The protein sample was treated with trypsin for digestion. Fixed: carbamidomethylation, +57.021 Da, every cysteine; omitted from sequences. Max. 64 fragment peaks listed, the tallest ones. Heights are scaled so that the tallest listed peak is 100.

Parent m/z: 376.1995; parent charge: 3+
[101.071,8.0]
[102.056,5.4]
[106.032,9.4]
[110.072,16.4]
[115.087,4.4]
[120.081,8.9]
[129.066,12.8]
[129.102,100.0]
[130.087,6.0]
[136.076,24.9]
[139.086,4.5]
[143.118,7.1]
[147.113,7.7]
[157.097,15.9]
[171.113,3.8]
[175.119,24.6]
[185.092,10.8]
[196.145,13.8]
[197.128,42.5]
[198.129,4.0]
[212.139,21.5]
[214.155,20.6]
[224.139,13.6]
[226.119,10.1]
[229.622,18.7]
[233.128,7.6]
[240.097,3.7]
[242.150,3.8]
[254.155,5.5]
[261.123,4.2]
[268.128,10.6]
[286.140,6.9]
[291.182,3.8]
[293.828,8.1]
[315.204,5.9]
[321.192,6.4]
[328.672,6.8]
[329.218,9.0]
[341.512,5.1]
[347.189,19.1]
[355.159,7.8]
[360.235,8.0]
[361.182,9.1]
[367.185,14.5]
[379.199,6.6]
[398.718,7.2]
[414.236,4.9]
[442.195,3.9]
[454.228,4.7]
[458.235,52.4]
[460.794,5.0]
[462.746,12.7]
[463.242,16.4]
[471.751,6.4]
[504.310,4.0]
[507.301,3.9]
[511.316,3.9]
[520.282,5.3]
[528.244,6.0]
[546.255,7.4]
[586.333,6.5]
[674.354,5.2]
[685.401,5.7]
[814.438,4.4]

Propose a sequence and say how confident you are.
SPQEVKPGER
Reliability: almost certain

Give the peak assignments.
* 101.071 = imm. Q
* 102.056 = imm. E
* 157.097 = a2
* 175.119 = y1
* 185.092 = b2
* 229.622 = y4^2
* 347.189 = y9^3
* 355.159 = internal-PQE
* 361.182 = y3
* 398.718 = y7-H2O^2
* 442.195 = b4
* 454.228 = internal-PQEV
* 458.235 = y4
* 462.746 = y8-H2O^2
* 463.242 = y8-NH3^2
* 471.751 = y8^2
* 520.282 = y9^2
* 586.333 = y5
* 685.401 = y6
* 814.438 = y7